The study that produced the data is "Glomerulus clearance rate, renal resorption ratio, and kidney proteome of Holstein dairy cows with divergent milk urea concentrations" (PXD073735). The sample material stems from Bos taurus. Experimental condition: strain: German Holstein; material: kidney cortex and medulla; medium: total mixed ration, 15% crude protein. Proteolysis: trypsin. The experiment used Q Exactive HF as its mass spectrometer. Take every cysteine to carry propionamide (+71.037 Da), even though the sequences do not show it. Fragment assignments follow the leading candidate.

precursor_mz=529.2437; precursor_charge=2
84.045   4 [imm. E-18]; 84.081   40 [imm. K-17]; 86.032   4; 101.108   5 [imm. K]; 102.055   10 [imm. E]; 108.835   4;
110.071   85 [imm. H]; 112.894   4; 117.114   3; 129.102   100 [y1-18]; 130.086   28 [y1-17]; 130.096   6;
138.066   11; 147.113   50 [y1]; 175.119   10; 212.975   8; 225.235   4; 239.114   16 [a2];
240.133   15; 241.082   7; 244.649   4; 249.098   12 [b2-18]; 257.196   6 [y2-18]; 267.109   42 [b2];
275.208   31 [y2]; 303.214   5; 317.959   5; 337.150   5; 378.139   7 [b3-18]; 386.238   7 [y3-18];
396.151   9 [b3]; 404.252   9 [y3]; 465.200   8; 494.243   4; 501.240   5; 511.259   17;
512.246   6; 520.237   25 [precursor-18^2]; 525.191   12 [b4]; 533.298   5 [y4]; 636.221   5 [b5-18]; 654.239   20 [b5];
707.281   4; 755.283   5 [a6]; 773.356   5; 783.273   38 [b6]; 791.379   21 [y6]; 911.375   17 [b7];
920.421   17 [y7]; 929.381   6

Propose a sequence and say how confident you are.
HEEEEEKK, probability 0.99